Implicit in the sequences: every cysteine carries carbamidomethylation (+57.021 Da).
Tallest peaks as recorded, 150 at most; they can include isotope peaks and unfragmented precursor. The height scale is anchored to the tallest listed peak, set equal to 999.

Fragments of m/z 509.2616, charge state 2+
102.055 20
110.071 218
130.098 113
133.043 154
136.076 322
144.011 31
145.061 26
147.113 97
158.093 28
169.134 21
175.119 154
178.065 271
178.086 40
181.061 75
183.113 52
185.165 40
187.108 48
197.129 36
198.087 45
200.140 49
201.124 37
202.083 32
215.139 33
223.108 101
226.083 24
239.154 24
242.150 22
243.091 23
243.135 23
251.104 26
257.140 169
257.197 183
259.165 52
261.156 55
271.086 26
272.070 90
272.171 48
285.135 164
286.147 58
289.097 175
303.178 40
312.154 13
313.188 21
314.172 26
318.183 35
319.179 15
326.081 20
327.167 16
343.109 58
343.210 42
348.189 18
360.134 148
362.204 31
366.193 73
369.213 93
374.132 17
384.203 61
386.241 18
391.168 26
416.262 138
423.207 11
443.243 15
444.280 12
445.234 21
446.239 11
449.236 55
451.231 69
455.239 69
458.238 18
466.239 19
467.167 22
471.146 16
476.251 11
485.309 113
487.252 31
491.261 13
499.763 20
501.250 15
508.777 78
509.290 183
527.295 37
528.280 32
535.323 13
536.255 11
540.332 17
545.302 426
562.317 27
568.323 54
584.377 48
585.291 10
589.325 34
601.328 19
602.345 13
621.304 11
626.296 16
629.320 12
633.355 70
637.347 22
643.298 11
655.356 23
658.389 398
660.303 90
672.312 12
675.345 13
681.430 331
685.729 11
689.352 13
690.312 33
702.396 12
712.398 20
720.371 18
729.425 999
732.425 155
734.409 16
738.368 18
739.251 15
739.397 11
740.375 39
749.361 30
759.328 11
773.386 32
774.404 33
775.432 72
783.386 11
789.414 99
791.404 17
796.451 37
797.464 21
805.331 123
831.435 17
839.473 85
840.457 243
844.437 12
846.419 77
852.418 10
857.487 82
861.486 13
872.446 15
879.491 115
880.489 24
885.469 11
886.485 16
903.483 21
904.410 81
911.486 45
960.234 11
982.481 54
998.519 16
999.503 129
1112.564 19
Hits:
- CQAIEIQR	99%
Molecular formula: C41H72N14O14S; Mass error: +1.3 ppm; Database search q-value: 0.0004; Protein match: Cilia- and flagella-associated protein 45 (g.23216, A0A1B6F740); Neutral mass: 1016.509 Da; Order not fixed by the main ion series: none
Labelled peaks: 102.06 is imm(E), 133.04 is a1, 158.09 is y1-NH3, 175.12 is y1, 271.09 is b2-H2O, 272.07 is b2-NH3, 289.10 is b2, 303.18 is y2, 313.19 is internal QAI, 314.17 is internal AIE, 343.11 is b3-NH3, 360.13 is b3, 416.26 is y3, 527.30 is y4-H2O, 528.28 is y4-NH3, 545.30 is y4, 658.39 is y5, 712.40 is y6-NH3, 729.43 is y6, 839.47 is y7-H2O, 840.46 is y7-NH3, 857.49 is y7
Probable second peptide in the scan: HFVALSTNK, 2+, precursor 508.78. Ions: 147.11 is y1, 261.16 is y2, 285.14 is b2, 362.20 is y3, 384.20 is b3, 449.24 is y4, 455.24 is b4, 562.32 is y5, 568.32 is b5, 633.36 is y6, 655.36 is b6, 732.43 is y7, 879.49 is y8

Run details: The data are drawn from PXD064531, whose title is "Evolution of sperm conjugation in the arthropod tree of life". Conditions of this sample: organism: Cuerna striata; material: spermatostyles (pooled from several males); extract: SDS-PAGE gel slice, in-gel tryptic digest; fraction: gel slice 2. Protease used: trypsin. Measured on Orbitrap Fusion Lumos.